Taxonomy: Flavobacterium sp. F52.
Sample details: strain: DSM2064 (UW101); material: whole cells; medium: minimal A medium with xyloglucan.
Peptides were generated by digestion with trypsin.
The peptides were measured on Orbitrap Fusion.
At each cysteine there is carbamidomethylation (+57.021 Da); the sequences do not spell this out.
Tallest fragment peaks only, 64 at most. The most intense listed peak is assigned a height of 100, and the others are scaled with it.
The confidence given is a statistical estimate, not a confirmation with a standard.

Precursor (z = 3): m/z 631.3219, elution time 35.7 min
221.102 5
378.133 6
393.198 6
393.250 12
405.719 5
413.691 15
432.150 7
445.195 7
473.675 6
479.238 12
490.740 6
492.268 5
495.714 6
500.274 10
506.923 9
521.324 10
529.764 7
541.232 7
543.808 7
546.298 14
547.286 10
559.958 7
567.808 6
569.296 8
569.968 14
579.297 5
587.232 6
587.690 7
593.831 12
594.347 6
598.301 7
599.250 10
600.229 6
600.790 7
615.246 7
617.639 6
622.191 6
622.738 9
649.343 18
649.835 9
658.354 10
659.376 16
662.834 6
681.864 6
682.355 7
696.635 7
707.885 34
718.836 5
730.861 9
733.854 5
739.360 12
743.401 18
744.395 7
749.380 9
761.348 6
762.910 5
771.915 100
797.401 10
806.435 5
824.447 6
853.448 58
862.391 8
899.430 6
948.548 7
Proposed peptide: GEYGAVETHGGSLLQFVK
Confidence in the match: 90%
Elemental formula: C85H130N22O27
Monoisotopic mass: 1890.9476 Da
Precursor mass error: -2.0 ppm
Intensity explained: 42%
Bonds covered: 8 of 17
Measured neutral mass: 1890.944 Da
Fragment ions: 771.915 y15 2+ | 853.448 y16 2+ | 707.885 y13 2+ | 649.343 y12-H2O 2+ | 743.401 y14 2+ | 393.250 y3 | 593.831 y11 2+ | 658.354 y12 2+ | 649.835 y12-NH3 2+ | 569.296 y16 3+ | 948.548 y9 | 762.910 y15-H2O 2+